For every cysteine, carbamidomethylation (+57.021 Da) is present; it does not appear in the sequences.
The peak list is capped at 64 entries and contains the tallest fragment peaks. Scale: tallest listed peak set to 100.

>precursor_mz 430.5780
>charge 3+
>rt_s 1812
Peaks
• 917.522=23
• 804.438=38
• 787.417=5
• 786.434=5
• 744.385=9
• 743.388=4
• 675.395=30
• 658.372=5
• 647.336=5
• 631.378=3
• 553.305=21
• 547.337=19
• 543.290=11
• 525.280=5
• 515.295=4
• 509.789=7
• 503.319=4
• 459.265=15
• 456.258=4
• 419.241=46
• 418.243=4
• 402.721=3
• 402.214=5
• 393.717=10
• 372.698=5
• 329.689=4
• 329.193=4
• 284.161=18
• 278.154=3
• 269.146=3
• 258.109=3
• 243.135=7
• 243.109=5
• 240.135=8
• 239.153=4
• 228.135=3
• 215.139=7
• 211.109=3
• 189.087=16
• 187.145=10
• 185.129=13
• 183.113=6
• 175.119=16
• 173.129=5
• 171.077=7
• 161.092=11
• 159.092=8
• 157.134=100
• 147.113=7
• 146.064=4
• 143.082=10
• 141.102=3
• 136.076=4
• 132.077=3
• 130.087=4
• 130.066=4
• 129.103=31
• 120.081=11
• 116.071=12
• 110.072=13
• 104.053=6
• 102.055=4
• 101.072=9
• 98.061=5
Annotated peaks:
175.119	y1 +R
419.241	y3 +PF
547.337	y4 +K
675.395	y5 +Q
804.438	y6 +E
402.721	y6(2+)
917.522	y7 +L
459.265	y7(2+)
509.789	y8(2+) +T
553.305	y9(2+) +S
185.129	b2 +AI
743.388	b7
402.214	y3-17
658.372	y5-17
329.689	y5-17(2+)
786.434	y6-18
787.417	y6-17
393.717	y6-18(2+)
157.134	a2
161.092	int ST-28
171.077	int ST-18
187.145	int TL-28
189.087	int ST
215.139	int TL
243.135	int LE
258.109	int EQ
101.072	Q immonium
102.055	E immonium
120.081	F immonium
Shortlist:
- AISTLEQKPFR (99%)
PTMs: none; Intensity explained: 66%; From protein: protein-histidine N-methyltransferase (FUG_LOCUS580635, A0A2H3GCP7); Protein positions: 138-148; Observed mass: 1288.712 Da

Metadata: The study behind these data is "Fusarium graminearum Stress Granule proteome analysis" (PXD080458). The sample comes from Fusarium graminearum. Sample details: extract: stress granule-enriched fraction. The enzyme used for digestion was trypsin. Instrument = Q Exactive.